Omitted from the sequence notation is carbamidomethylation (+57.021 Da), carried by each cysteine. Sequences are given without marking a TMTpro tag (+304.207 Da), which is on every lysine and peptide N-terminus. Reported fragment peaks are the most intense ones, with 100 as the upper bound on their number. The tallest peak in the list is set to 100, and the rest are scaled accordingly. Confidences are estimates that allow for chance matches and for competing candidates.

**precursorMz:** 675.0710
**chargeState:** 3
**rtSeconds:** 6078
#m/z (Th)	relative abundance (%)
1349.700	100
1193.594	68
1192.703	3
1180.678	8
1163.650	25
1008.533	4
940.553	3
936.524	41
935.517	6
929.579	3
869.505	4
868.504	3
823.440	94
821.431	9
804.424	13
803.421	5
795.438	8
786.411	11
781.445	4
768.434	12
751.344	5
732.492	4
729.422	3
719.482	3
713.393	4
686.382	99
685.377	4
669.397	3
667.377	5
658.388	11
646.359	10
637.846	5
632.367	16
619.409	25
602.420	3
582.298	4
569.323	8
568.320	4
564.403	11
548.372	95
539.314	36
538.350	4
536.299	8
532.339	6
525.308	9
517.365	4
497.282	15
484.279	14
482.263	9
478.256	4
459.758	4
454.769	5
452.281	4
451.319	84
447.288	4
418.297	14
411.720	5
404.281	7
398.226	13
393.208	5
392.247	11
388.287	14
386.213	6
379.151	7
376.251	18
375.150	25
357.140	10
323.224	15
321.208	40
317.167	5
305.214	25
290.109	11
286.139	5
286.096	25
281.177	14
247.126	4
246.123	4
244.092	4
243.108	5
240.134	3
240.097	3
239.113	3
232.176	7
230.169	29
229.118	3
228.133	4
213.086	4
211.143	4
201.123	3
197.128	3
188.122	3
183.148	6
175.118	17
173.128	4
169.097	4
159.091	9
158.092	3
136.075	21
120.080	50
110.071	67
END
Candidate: AYFHLLNQIAPK, 99%
Elemental formula: C84[13C]14H153N19[15N]4O22 | Mass error: +0.0 ppm | Share of listed intensity explained: 49% | Bonds covered: 11 of 11 | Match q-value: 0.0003 | Order not fixed by the main ion series: none
Marked peaks: 451.319 [y1] | 548.372 [y2] | 619.409 [y3] | 732.492 [y4] | 376.251 [b1] | 539.314 [b2] | 686.382 [b3] | 823.440 [b4] | 936.524 [b5] | 525.308 [b6^2+] | 1163.650 [b7] | 646.359 [b8^2+] | 459.758 [b5-H2O^2+] | 637.846 [b8-NH3^2+] | 658.388 [a3] | 669.397 [precursor-NH3^3+] | 169.097 [int AP] | 228.133 [int LN] | 243.108 [int NQ] | 110.071 [immonium H] | 120.080 [immonium F] | 136.075 [immonium Y] | 305.214 [cleaved tag]
Probable co-eluting peptide: SSGPTSLFAVTVAPPGAR/3 at m/z 673.71, with 175.118 [y1] | 497.282 [y5] | 536.299 [b3] | 568.320 [y6] | 768.434 [y8] | 821.431 [b6]

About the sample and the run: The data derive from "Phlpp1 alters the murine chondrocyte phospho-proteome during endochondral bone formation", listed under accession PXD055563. The sample was taken from Mus musculus. Proteolytic enzyme: trypsin. Measured on Orbitrap Fusion Lumos.